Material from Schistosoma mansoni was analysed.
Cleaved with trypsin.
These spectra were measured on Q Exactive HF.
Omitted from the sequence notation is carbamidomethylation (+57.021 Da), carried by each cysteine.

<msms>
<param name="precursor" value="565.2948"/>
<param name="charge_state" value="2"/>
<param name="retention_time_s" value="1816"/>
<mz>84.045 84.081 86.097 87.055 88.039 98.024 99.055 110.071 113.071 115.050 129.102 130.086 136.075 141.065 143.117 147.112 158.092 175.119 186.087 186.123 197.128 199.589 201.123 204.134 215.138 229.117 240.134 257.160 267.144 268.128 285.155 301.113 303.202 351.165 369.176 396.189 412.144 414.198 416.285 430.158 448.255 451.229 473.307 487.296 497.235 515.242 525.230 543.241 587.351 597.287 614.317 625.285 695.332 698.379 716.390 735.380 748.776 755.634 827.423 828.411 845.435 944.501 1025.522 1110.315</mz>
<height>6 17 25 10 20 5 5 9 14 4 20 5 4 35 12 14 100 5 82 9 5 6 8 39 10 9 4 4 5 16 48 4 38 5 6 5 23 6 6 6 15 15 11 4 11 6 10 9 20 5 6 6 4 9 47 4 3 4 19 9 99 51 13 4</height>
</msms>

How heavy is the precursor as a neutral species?
The neutral mass is 1128.575 Da, from (m/z − 1.00728) × 2.

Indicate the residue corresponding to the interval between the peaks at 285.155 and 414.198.
The peaks are 129.043 apart, matching glutamate (E) with residue mass 129.043.

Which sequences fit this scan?
NAVEENGLVGK
Confidence: secure

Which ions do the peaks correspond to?
84.045 E-H2O immonium, 84.081 K-NH3 immonium, 86.097 L/I immonium, 87.055 a1, 129.102 y1-H2O, 130.086 y1-NH3, 147.112 y1, 158.092 a2, 186.087 b2, 186.123 y2-H2O, 201.123 VE-CO internal, 204.134 y2, 229.117 VE internal, 257.160 a3, 267.144 b3-H2O, 268.128 b3-NH3, 285.155 b3, 301.113 ENG internal, 303.202 y3, 396.189 b4-H2O, 414.198 b4, 416.285 y4, 430.158 EENG internal, 473.307 y5, 515.242 a5, 525.230 b5-H2O, 543.241 b5, 587.351 y6, 698.379 y7-H2O, 716.390 y7, 827.423 y8-H2O, 828.411 y8-NH3, 845.435 y8, 944.501 y9

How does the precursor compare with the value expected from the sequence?
By calculation the m/z is 565.2960, which means an error of -2.2 ppm.

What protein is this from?
Lipase maturation factor (A0A3Q0KDM3), residues 572 to 582.

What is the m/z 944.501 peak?
The identity of the m/z 944.501 peak is y9: the last 9 residues (VEENGLVGK), charge 1+.

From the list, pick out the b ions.
b2, b3, b4 and b5.